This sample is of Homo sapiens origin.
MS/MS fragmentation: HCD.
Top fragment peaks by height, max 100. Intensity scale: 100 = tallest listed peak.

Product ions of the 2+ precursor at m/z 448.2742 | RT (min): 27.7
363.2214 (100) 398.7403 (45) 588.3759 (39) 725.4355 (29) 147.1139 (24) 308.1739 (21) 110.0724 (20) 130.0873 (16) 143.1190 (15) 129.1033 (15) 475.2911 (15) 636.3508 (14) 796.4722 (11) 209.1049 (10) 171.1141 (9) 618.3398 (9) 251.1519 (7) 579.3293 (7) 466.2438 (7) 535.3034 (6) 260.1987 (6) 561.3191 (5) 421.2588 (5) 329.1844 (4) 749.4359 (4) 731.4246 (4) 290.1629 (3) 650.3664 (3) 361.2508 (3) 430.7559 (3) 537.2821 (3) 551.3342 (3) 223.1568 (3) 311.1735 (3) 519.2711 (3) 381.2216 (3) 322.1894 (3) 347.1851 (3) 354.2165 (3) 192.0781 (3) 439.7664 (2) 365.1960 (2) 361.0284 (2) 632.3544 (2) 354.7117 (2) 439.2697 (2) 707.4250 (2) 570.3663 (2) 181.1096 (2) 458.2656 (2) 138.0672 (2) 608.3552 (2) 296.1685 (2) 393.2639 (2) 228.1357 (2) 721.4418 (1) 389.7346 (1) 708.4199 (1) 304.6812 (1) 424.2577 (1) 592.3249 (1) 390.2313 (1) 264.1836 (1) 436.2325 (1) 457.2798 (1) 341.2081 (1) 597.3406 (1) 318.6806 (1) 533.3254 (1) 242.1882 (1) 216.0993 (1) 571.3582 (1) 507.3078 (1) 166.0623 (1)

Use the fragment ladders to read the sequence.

The precursor sits at m/z 448.2742 with charge 2+, so the neutral mass is 894.534 Da.

Here is the y series, read from the C-terminus and starting from water plus a proton (19.018):
y1 147.1139: +128.0961 = K
y2 260.1987: +113.0848 = L/I
y3 361.2508: +101.0521 = T
y4 475.2911: +114.0403 = N
y5 588.3759: +113.0848 = L/I
y6 725.4355: +137.0596 = H
y7 796.4722: +71.0367 = A
Step from the final y ion to the whole peptide (MH+): 99.07 = V

b series, N-terminal residue first, counted from a proton (1.007):
b2 171.1141: +170.1068 = possibly A + V, or G + L/I
b3 308.1739: +137.0598 = H
b4 421.2588: +113.0849 = L/I
b5 535.3034: +114.0446 = N
b6 636.3508: +101.0474 = T
b7 749.4359: +113.0851 = L/I
Remaining mass between the last b ion and MH+ - H2O: 128.09 = K

The spectrum matches VAHLNTLK, whose calculated mass is 894.529 Da. The steps do not tell L from I, so the letters chosen there are not shown by the ladders.

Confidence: very high
Peak identities: 147.1139: y1; 260.1987: y2; 361.2508: y3; 475.2911: y4; 588.3759: y5; 725.4355: y6; 363.2214: y6(2+); 796.4722: y7; 398.7403: y7(2+); 171.1141: b2; 308.1739: b3; 421.2588: b4; 535.3034: b5; 636.3508: b6; 318.6806: b6(2+); 749.4359: b7; 129.1033: y1-H2O; 130.0873: y1-NH3; 242.1882: y2-H2O; 457.2798: y4-H2O; 458.2656: y4-NH3; 570.3663: y5-H2O; 707.4250: y6-H2O; 354.2165: y6-H2O(2+); 354.7117: y6-NH3(2+); 389.7346: y7-H2O(2+); 390.2313: y7-NH3(2+); 290.1629: b3-H2O; 618.3398: b6-H2O; 731.4246: b7-H2O; 143.1190: a2; 393.2639: a4; 507.3078: a5; 608.3552: a6; 721.4418: a7; 439.2697: parent-H2O(2+); 439.7664: parent-NH3(2+); 181.1096: AH-CO internal; 209.1049: AH internal; 216.0993: NT internal; 223.1568: HL-CO internal; 228.1357: LN internal; 251.1519: HL internal; 311.1735: LNT-H2O internal; 322.1894: AHL internal; 329.1844: LNT internal; 365.1960: HLN internal; 436.2325: AHLN internal; 466.2438: HLNT internal; 110.0724: imm(H)